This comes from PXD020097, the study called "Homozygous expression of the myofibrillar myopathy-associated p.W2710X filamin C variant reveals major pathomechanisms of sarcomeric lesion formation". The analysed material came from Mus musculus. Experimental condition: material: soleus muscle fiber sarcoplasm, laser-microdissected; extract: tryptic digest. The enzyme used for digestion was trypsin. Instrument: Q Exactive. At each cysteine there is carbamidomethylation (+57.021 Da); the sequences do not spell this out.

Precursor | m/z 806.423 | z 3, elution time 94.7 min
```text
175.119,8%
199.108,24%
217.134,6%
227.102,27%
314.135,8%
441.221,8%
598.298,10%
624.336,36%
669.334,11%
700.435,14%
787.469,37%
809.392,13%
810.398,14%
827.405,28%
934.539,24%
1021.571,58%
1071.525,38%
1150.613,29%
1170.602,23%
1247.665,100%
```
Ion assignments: 175.119 [y1], 199.108 [int. TP], 227.102 [int. PE], 314.135 [int. PES], 598.298 [b5], 624.336 [y11(2+)], 669.334 [b6], 700.435 [y6], 787.469 [y7], 809.392 [b8-H2O], 827.405 [b8], 934.539 [y8], 1021.571 [y9], 1071.525 [b10], 1150.613 [y10], 1170.602 [b11], 1247.665 [y11]
Candidate: EAIFHAGTPFVPESFSGLELLR, confident, 99%
Mods: none
Molecular formula: C113H169N27O32
Cleavages seen: 11 of 21
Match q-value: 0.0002
Protein: Myozenin-3 (Myoz3, Q8R4E4)
Residues: 202-223
Protein's organism: Mus musculus